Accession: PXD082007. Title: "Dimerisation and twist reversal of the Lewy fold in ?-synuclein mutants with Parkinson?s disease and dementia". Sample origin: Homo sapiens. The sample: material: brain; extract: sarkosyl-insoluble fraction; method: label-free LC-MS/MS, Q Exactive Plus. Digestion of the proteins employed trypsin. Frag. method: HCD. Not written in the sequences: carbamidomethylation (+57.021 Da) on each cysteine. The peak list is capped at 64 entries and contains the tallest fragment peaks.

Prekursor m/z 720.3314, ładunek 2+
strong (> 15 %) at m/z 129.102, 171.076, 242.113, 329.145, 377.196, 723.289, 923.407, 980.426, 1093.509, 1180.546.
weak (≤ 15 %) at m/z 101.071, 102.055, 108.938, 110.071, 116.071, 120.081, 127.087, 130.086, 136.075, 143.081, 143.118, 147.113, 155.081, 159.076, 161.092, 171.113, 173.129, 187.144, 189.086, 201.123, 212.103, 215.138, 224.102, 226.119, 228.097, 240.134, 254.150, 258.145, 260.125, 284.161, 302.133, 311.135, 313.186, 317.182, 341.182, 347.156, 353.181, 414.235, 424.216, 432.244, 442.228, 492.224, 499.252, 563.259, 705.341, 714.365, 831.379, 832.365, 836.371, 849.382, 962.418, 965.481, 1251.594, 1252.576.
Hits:
1) TSASIGSLCADARM [very strong, 99%]
Modified residues: only the fixed ones; Calculated monoisotopic mass: 1438.6544 Da; Mass error: -4.3 ppm; Protein: Myelin proteolipid protein (PLP1, P60201); Organism: Homo sapiens; Measured neutral mass: 1438.648 Da
Fragment assignments:
mz,ion
980.43,y9
329.15,b4-H2O
377.20,y3
723.29,y6
923.41,y8
171.08,b2-H2O
242.11,b3-H2O
1180.55,y11
1093.51,y10
189.09,b2
347.16,b4
836.37,y7
161.09,a2
173.13,int(SI-CO)
442.23,b5-H2O
260.13,b3
201.12,int(SI)
563.26,y5
492.22,y4
159.08,int(SA)
962.42,y9-H2O
143.12,int(IG-CO)
258.15,int(SIG)
240.13,int(SIG-H2O)
499.25,b6-H2O
171.11,int(IG)